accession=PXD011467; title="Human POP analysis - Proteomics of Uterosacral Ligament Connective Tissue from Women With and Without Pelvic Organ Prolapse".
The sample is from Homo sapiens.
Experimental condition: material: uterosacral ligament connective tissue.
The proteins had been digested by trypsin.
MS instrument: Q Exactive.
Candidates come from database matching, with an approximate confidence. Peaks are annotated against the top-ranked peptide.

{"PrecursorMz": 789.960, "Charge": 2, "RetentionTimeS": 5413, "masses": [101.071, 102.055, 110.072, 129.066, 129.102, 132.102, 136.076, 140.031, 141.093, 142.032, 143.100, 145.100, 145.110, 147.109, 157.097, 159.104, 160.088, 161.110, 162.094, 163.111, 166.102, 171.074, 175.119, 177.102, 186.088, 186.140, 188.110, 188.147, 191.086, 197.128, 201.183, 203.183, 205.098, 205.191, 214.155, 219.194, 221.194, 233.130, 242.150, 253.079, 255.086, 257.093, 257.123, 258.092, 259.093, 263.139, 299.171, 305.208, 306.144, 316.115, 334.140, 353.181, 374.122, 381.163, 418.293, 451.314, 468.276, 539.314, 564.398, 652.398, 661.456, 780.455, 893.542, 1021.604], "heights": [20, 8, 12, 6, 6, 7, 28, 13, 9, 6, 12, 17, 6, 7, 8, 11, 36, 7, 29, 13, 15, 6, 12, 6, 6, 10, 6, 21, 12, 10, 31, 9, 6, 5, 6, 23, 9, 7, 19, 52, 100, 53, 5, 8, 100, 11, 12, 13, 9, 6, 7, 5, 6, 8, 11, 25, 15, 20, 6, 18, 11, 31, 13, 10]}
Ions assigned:
Imm-Q: 101.071
y1+: 132.102
Imm-Y: 136.076
y3-H2O+: 299.171
b1+: 468.276
b2+: 539.314
b3+: 652.398
b4+: 780.455
b5+: 893.542
b6+: 1021.604
ID: (itraq8)-YALQLQQIQGL
Assignment confidence: 85%
Next best: -
Theoretical neutral mass: 1577.9084 Da; Matched intensity: 17%; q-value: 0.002; Organism: Homo sapiens; Observed mass: 1577.905 Da; Order not fixed by the main ion series: Q7-G10